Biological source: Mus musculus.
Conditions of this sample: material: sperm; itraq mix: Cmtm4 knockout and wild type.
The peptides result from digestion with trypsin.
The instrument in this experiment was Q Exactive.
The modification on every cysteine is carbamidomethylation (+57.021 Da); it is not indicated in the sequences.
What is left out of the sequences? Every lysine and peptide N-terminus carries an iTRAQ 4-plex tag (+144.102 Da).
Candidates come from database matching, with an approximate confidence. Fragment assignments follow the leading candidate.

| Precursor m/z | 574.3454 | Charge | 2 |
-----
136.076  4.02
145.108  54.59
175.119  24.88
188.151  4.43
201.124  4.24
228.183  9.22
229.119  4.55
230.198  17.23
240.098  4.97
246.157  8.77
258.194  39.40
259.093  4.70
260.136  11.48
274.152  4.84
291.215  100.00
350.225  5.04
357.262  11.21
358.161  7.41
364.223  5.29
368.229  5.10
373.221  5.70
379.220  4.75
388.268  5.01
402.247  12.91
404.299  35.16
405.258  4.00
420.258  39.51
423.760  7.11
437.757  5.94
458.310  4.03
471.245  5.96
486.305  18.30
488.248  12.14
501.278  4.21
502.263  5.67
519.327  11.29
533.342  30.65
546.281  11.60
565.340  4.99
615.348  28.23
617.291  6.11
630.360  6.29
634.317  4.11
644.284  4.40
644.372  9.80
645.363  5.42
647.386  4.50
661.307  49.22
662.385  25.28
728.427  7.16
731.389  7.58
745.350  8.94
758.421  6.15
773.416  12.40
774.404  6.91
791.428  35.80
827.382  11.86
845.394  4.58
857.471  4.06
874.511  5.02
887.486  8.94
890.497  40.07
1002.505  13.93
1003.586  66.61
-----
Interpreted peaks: 291.22 = y1 +K | 420.26 = y2 +E | 533.34 = y3 +I | 662.39 = y4 +E | 791.43 = y5 +E | 890.50 = y6 +V | 258.19 = b1 +L | 357.26 = b2 +V | 486.31 = b3 +E | 615.35 = b4 +E | 728.43 = b5 +I | 857.47 = b6 +E | 402.25 = y2-H2O | 644.37 = y4-H2O | 645.36 = y4-NH3 | 773.42 = y5-H2O | 774.40 = y5-NH3 | 230.20 = a1 | 458.31 = a3 | 565.34 = parent-H2O++ | 201.12 = internal VE-CO | 229.12 = internal VE | 259.09 = internal EE | 358.16 = internal VEE | 471.25 = internal VEEI | 145.11 = whole tag
Suggested sequence: LVEEIEK
Certainty: confident, 99%
Monoisotopic mass: 1146.6740 Da; Intensity explained: 57%; Bonds covered: 6 of 6; Protein match: Tektin-1 (Tekt1, Q9DAJ2); Protein positions: 44-50; Protein's organism: Mus musculus